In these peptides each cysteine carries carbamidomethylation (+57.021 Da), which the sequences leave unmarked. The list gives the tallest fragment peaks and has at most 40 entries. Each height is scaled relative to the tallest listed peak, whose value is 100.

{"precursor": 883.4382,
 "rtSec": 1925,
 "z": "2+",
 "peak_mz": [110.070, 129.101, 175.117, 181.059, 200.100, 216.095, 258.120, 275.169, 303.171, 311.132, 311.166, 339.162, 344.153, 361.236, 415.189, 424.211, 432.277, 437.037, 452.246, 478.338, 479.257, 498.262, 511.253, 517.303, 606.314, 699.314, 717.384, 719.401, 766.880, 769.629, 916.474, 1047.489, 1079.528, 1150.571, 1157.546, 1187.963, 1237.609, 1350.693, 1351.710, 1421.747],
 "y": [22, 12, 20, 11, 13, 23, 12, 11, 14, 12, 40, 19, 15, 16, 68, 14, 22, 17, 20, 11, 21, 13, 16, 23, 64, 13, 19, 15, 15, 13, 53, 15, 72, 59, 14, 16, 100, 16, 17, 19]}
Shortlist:
  SQQALSAYAQAEKVDR via the M+1 peak (confidence 0.90)
Mods: none | Formula: C74H121N23O27 | Monoisotopic mass: 1763.8802 Da | Source protein: Tetratricopeptide repeat protein 5 (TTC5, Q8N0Z6) | Residues: 203-218 | Order not shown by the fragments: S1-Q2, A9-Q10, A11-E12, K13-D15
Ions assigned:
y1: 175.117
internal QA: 200.100
b2: 216.095
b3: 344.153
b4: 415.189
b5-NH3: 511.253
y4: 517.303
y6: 717.384
y14-NH3++: 766.880
y8: 916.474
y9: 1079.528
y10: 1150.571
y11: 1237.609
y12: 1350.693

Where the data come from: The material is from Homo sapiens. Fragmented by HCD.